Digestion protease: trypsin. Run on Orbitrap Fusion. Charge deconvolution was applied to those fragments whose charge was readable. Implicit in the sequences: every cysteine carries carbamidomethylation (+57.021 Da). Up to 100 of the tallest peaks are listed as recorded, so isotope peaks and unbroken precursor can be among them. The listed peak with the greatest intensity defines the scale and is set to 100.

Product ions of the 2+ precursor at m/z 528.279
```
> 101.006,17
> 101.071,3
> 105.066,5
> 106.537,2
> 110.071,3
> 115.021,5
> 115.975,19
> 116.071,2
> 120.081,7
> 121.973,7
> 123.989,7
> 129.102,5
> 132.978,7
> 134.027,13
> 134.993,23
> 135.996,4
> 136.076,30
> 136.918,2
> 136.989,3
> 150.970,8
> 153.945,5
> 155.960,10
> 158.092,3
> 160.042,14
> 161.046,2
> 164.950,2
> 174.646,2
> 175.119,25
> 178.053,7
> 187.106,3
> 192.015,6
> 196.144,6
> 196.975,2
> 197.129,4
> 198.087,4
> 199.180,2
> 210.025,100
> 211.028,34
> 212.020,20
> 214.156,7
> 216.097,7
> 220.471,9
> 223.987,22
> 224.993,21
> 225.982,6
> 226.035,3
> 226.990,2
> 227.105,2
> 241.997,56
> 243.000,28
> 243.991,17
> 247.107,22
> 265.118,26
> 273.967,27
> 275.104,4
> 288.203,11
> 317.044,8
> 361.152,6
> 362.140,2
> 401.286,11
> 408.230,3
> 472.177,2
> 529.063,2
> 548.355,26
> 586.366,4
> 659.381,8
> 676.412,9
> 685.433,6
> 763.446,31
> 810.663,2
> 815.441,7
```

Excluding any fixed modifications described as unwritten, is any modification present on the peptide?
None.

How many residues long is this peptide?
Number of residues: 8.

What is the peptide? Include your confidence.
EYSQFLLR, probability 0.99

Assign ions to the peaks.
175.119 y1; 288.203 y2; 401.286 y3; 548.355 y4; 676.412 y5; 763.446 y6; 158.092 y1-NH3; 659.381 y5-NH3; 275.104 b2-H2O; 265.118 a2; 101.071 immonium Q; 120.081 immonium F; 136.076 immonium Y

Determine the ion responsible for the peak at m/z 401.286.
The ion y3 gives the peak at m/z 401.286; it corresponds to the last 3 residues (LLR), charge 1+.

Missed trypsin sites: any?
Missed cleavages: none.

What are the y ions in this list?
y1, y2, y3, y4, y5 and y6.